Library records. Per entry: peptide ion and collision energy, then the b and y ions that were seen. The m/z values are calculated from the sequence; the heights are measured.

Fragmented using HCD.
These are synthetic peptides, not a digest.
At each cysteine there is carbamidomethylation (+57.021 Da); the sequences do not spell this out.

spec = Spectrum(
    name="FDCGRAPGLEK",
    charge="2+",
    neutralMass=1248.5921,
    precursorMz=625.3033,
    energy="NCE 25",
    m_z=[147.113,263.103,276.155,389.239,423.133,446.261,487.729,494.256,543.314,551.769,552.251,614.351,636.256,707.293,770.452,827.473,861.367,974.451,987.504,1102.531,1103.494],
    h=[21,5,12,2,3,2,6,100,11,11,8,4,6,11,1,5,3,24,7,2,33],
    assignment=["y1","b2","y2","y3","b3","y4","b9++","y9++","y5","y10++","b10++","y6","b5","b6","y7","y8","b8","b9","y9","y10","b10"]
)

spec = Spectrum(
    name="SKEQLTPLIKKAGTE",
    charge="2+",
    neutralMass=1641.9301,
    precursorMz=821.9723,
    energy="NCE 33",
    m_z=[148.060,216.134,249.108,345.177,377.167,430.266,473.235,478.792,505.262,529.316,585.858,586.320,633.357,633.893,649.888,687.367,697.922,714.409,746.441,748.446,778.456,859.525,897.504,956.578,1010.588,1057.625,1138.683,1170.709,1266.778,1298.768,1427.810],
    h=[4,39,5,29,3,2,16,5,49,2,2,20,43,6,3,26,5,14,14,9,4,5,7,100,11,43,4,16,4,6,9],
    assignment=["y1","b2","y2","b3","y4","y8++","b4","y9++","y5","y10++","y11++","b5","y6","b11++","y12++","b6","b13++","y13++","y7","b14++","y14++","y8","b8","y9","b9","y10","b10","y11","b11","y12","y13"]
)

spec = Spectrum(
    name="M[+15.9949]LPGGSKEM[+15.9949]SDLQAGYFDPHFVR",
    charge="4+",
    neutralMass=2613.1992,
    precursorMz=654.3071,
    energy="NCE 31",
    m_z=[175.119,261.127,274.187,279.661,328.187,358.180,385.701,421.256,459.235,540.767,558.315,569.277,604.796,655.367,668.825,725.367,753.016,770.394,785.367,826.397,917.463,1080.526,1137.548,1208.585,1336.643],
    h=[9,36,5,9,62,3,4,12,10,9,6,11,14,100,3,4,3,14,23,4,22,8,21,17,3],
    assignment=["y1","b2","y2","y4++","y5++","b3","y6++","y3","y7++","y8++","y4","y9++","y10++","y5","y11++","y12++","y20+++","y6","y21+++","y14++","y7","y8","y9","y10","y11"]
)

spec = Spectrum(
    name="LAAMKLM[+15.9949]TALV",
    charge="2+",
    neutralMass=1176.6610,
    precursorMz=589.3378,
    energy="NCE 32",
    m_z=[118.086,185.128,231.170,256.166,387.206,388.214,438.738,515.301,628.385,775.420,791.470,876.468,922.510,947.505,993.547,1060.589,1064.584],
    h=[33,100,44,30,6,9,22,11,16,9,4,32,6,44,20,8,8],
    assignment=["y1","b2","y2","b3","b4","b7++","b8++","b5","b6","b7","y7","b8","y8","b9","y9","b10","y10"]
)

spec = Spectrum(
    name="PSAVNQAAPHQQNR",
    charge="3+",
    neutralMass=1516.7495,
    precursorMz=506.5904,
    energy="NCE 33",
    m_z=[175.119,185.092,256.129,341.673,355.198,390.199,417.220,487.246,545.279,582.287,597.299,631.821,667.340,668.336,682.338,710.856,779.391,850.428,921.465,1049.524,1163.566],
    h=[33,21,19,15,10,35,11,9,27,34,9,24,26,9,8,33,100,30,25,10,9],
    assignment=["y1","b2","b3","y5++","b4","y6++","y3","b10++","y4","y10++","b6","y11++","y12++","b7","y5","y13++","y6","y7","y8","y9","y10"]
)

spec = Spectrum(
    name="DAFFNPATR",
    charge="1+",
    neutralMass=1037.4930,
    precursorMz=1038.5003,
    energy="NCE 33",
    m_z=[175.119,187.071,276.167,334.140,444.257,481.208,558.299,595.251,692.304,705.368,763.341,852.436,923.473],
    h=[30,4,5,30,31,9,6,4,2,6,2,4,100],
    assignment=["y1","b2","y2","b3","y4","b4","y5","b5","b6","y6","b7","y7","y8"]
)

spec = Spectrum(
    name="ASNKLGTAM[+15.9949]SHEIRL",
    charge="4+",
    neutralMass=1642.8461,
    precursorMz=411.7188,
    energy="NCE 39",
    m_z=[132.102,159.076,252.145,288.203,334.198,377.714,401.287,451.232,486.750,514.298,530.330,537.274,565.785,622.327,667.389,686.374,754.421,901.456,972.493],
    h=[12,34,2,71,50,29,100,15,14,3,93,8,19,5,61,2,99,11,6],
    assignment=["y1","b2","y6+++","y2","y5++","y6++","y3","y7++","y8++","b5","y4","y9++","y10++","y11++","y5","y12++","y6","y7","y8"]
)

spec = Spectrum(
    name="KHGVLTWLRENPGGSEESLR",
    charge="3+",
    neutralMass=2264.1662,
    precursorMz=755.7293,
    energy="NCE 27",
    m_z=[175.119,266.161,375.235,422.251,504.278,665.821,667.870,722.363,815.403,865.926,922.469,931.448,972.003,1000.513,1069.043],
    h=[12,15,5,3,2,3,3,5,9,16,29,6,13,100,13],
    assignment=["y1","b2","y3","b4","y4","y12++","b11++","y13++","y14++","y15++","y16++","y9","y17++","y18++","y19++"]
)

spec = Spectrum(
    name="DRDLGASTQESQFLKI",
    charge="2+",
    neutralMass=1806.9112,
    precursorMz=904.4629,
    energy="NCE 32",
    m_z=[132.102,260.197,272.135,373.281,387.162,408.696,472.725,500.246,520.349,537.247,557.268,580.763,628.305,644.792,648.408,715.337,718.326,735.440,774.868,816.385,838.916,846.949,864.483,944.443,992.541,1073.486,1093.589,1160.518,1180.621,1288.576,1308.679,1421.763,1435.645,1548.729],
    h=[1,100,7,18,17,2,8,13,12,35,7,14,35,14,2,22,32,8,3,21,3,14,2,28,2,28,2,16,3,35,3,2,21,12],
    assignment=["y1","y2","b2","y3","b3","b8++","b9++","b4","y4","b10++","b5","b11++","b6","b12++","y5","b7","b13++","y6","b14++","b8","b15++","y15++","y7","b9","y8","b10","y9","b11","y10","b12","y12","y13","b13","b14"]
)

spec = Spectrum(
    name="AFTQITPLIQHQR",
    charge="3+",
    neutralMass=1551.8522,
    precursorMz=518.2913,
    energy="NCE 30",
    m_z=[175.119,219.113,220.622,284.651,303.178,320.160,341.193,397.735,440.236,446.262,448.219,496.785,553.327,561.303,568.295,617.357,667.881,681.379,741.415,794.463,891.516,992.564,1105.648],
    h=[5,25,2,1,9,6,6,5,23,100,2,51,30,1,41,8,16,27,2,9,81,29,15],
    assignment=["y1","b2","y3++","y4++","y2","b3","y5++","y6++","y3","y7++","b4","y8++","y9++","b5","y4","y10++","y11++","y5","y12++","y6","y7","y8","y9"]
)

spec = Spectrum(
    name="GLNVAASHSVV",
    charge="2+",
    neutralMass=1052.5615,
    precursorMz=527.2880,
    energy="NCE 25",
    m_z=[118.086,171.113,217.155,285.156,304.187,375.698,384.224,419.214,441.246,442.235,455.261,468.749,498.777,526.298,528.278,599.315,613.330,670.352,750.389,769.420,837.421,883.463,936.490],
    h=[32,24,3,80,1,4,38,13,7,10,29,7,1,6,15,33,1,100,3,18,19,20,21],
    assignment=["y1","b2","y2","b3","y3","b8++","b4","b9++","y4","y9++","b5","b10++","y10++","b6","y5","y6","b7","y7","b8","y8","b9","y9","b10"]
)